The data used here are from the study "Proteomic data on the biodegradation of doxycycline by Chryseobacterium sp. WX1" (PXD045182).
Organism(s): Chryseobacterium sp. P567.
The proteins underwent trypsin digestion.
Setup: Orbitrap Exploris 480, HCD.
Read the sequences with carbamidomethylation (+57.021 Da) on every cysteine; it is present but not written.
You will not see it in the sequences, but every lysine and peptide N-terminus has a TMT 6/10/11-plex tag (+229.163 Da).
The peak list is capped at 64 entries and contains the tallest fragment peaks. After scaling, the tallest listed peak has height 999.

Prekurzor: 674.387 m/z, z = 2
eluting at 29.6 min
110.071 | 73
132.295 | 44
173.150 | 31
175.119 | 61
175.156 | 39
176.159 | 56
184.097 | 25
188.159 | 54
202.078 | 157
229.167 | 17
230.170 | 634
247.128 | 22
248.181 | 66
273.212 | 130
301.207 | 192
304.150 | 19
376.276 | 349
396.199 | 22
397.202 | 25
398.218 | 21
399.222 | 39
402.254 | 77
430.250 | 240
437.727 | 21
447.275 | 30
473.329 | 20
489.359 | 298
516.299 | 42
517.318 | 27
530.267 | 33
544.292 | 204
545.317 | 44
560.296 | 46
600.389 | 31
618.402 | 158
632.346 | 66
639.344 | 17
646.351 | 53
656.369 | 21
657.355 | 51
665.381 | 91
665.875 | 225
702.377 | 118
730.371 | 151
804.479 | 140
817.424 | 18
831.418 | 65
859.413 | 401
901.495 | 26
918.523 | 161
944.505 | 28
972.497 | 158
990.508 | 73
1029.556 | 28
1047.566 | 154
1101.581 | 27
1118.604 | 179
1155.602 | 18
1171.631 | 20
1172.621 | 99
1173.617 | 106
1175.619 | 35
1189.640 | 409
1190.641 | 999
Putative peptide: AENWELK - confident
Mods: only the fixed ones
Elemental formula: C56[13C]8H100N12[15N]2O17
Monoisotopic mass: 1346.7600 Da
Explained intensity: 56%
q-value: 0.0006
Annotated peaks:
whole tag	230.170
a1	273.212
b1	301.207
y1	376.276
a2	402.254
b2	430.250
y2	489.359
a3	516.299
b3	544.292
y3-H2O	600.389
y3	618.402
p-H2O 2+	665.381
p-NH3 2+	665.875
a4	702.377
b4	730.371
y4	804.479
a5	831.418
b5	859.413
y5-NH3	901.495
y5	918.523
a6	944.505
b6	972.497
y6-H2O	1029.556
y6	1047.566